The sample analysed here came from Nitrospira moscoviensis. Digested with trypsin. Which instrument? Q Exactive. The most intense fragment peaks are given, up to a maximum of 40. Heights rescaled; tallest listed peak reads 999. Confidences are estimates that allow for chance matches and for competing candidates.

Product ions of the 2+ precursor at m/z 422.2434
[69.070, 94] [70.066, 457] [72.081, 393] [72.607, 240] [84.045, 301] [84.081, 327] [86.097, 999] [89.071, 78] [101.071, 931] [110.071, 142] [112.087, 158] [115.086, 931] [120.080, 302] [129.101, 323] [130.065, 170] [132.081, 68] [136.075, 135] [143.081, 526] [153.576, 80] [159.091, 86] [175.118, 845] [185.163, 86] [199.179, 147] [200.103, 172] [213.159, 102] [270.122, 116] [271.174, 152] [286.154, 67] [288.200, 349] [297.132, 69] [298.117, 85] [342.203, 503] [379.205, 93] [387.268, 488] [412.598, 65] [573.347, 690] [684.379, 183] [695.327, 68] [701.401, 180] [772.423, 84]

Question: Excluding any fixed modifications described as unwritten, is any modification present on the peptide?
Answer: No modifications to list.

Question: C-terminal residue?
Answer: Arginine, R.

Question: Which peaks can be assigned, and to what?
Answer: 175.118 is y1 +R, 288.200 is y2 +I, 387.268 is y3 +V, 573.347 is y4 +W, 701.401 is y5 +Q, 143.081 is b2 +AA, 271.174 is y2-NH3, 684.379 is y5-NH3, 115.086 is a2, 185.163 is internal VI-CO, 200.103 is internal AQ, 213.159 is internal VI, 286.154 is internal WV, 72.081 is immonium V, 84.045 is immonium Q-NH3, 86.097 is immonium L/I, 101.071 is immonium Q, 112.087 is immonium R-NH3, 159.091 is immonium W

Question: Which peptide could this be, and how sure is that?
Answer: AAQWVIR
Probability correct: 0.99